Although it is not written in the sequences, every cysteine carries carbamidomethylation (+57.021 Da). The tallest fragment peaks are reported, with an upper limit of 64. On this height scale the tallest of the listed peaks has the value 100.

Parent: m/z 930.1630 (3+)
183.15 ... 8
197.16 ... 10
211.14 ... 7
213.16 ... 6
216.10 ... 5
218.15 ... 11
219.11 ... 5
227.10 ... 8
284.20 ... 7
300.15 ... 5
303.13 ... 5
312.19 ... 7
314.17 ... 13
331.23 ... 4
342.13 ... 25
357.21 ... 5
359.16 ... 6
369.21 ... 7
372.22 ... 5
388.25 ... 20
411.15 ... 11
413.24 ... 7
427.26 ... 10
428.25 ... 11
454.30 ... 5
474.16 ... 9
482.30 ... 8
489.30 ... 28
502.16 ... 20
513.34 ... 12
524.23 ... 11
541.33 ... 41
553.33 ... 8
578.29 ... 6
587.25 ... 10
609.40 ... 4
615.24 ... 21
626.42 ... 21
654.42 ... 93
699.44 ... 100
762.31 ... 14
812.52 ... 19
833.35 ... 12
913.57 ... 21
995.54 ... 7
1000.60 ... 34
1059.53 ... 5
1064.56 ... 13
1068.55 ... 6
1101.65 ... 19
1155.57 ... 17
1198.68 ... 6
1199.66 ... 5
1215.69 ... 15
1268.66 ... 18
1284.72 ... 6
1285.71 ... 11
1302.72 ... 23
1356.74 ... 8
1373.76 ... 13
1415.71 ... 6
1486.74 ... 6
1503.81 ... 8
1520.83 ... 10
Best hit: KVEAIIPEDCIFASNTSTLPITGLAK
Estimated confidence: very strong
Molecular formula: C124H206N30O40S; Monoisotopic mass: 2787.4728 Da; Intensity explained: 84%; Cleavages seen: 19 of 25; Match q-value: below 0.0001; Neutral mass: 2787.467 Da; Order not shown by the fragments: K1-E3, P7-D9, P20-I21, A25-K26
Labelled peaks:
183.15 ... 8 <unknown>
197.16 ... 10 <unknown>
211.14 ... 7 <b2-NH3>
213.16 ... 6 <unknown>
216.10 ... 5 <internal-NT>
218.15 ... 11 <y2>
219.11 ... 5 <internal-FA>
227.10 ... 8 <internal-PE>
284.20 ... 7 <unknown>
300.15 ... 5 <internal-VEA>
303.13 ... 5 <internal-SNT>
312.19 ... 7 <internal-TLP>
314.17 ... 13 <internal-EAI>
331.23 ... 4 <y3>
342.13 ... 25 <internal-PED>
357.21 ... 5 <b3>
359.16 ... 6 <unknown>
369.21 ... 7 <internal-PITG>
372.22 ... 5 <unknown>
388.25 ... 20 <y4>
411.15 ... 11 <unknown>
413.24 ... 7 <internal-VEAI>
427.26 ... 10 <internal-EAII>
428.25 ... 11 <b4>
454.30 ... 5 <unknown>
474.16 ... 9 <unknown>
482.30 ... 8 <internal-PITGL>
489.30 ... 28 <y5>
502.16 ... 20 <internal-PEDC>
513.34 ... 12 <a5>
524.23 ... 11 <unknown>
541.33 ... 41 <b5>
553.33 ... 8 <internal-PITGLA>
578.29 ... 6 <b10++>
587.25 ... 10 <unknown>
609.40 ... 4 <unknown>
615.24 ... 21 <internal-PEDCI>
626.42 ... 21 <a6>
654.42 ... 93 <b6>
699.44 ... 100 <y7>
762.31 ... 14 <internal-PEDCIF>
812.52 ... 19 <y8>
833.35 ... 12 <unknown>
913.57 ... 21 <y9>
995.54 ... 7 <b9>
1000.60 ... 34 <y10>
1059.53 ... 5 <y20-NH3++>
1064.56 ... 13 <unknown>
1068.55 ... 6 <unknown>
1101.65 ... 19 <y11>
1155.57 ... 17 <b10>
1198.68 ... 6 <y12-NH3>
1199.66 ... 5 <unknown>
1215.69 ... 15 <y12>
1268.66 ... 18 <b11>
1284.72 ... 6 <y13-H2O>
1285.71 ... 11 <unknown>
1302.72 ... 23 <y13>
1356.74 ... 8 <y14-NH3>
1373.76 ... 13 <y14>
1415.71 ... 6 <b12>
1486.74 ... 6 <unknown>
1503.81 ... 8 <y15-NH3>
1520.83 ... 10 <y15>

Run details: Species in the dataset: Alteromonas macleodii and Ruegeria pomeroyi DSS-3. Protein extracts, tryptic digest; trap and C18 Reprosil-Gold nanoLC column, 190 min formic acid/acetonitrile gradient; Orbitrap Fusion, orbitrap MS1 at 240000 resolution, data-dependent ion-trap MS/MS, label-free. Peptides were generated by digestion with trypsin. Instrument of acquisition: Orbitrap Fusion.